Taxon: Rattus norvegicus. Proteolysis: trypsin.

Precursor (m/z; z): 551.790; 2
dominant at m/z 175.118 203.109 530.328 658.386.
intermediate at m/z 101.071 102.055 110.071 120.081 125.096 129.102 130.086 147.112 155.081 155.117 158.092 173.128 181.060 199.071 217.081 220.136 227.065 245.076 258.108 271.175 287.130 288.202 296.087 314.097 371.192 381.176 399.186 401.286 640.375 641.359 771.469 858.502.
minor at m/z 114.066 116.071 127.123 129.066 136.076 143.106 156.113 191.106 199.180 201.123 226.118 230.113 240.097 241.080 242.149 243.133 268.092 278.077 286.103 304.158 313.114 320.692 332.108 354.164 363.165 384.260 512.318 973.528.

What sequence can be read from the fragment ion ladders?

The precursor at m/z 551.790, charge 2+, has a neutral mass of 1101.565 Da.

y ladder, starting at 19.018 for water plus a proton, read from the C-terminus:
y1 175.118: +156.100 = R
y2 288.202: +113.084 = L/I
y3 401.286: +113.084 = L/I
y4 530.328: +129.042 = E
y5 658.386: +128.058 = Q
y6 771.469: +113.083 = L/I
y7 858.502: +87.033 = S
y8 973.528: +115.026 = D
From the last y ion to the intact peptide (MH+): 129.04 = E

b series | from N-terminus | start H+ (1.007):
b2 245.076: +244.069 = a gap that may be D + E, or M(+15.99) + P (this step gives no order)
b3 332.108: +87.032 = S

For the matched peptide, EDSIQELLR, the calculated mass is 1101.567 Da. The ladders do not distinguish L from I.

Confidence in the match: high
Fragment annotation: immonium Q (101.071), a1+ (102.055), y1-NH3+ (158.092), internal SI-CO (173.128), y1+ (175.118), internal SI (201.123), a2+ (217.081), b2-H2O+ (227.065), internal QE-CO (230.113), internal QE-H2O (240.097), internal IQ (242.149), internal EL (243.133), b2+ (245.076), internal QE (258.108), y2-NH3+ (271.175), y2+ (288.202), b3-H2O+ (314.097), y5-H2O++ (320.692), b3+ (332.108), internal IQE (371.192), y3-NH3+ (384.260), y3+ (401.286), y4-H2O+ (512.318), y4+ (530.328), y5-H2O+ (640.375), y5-NH3+ (641.359), y5+ (658.386), y6+ (771.469), y7+ (858.502), y8+ (973.528)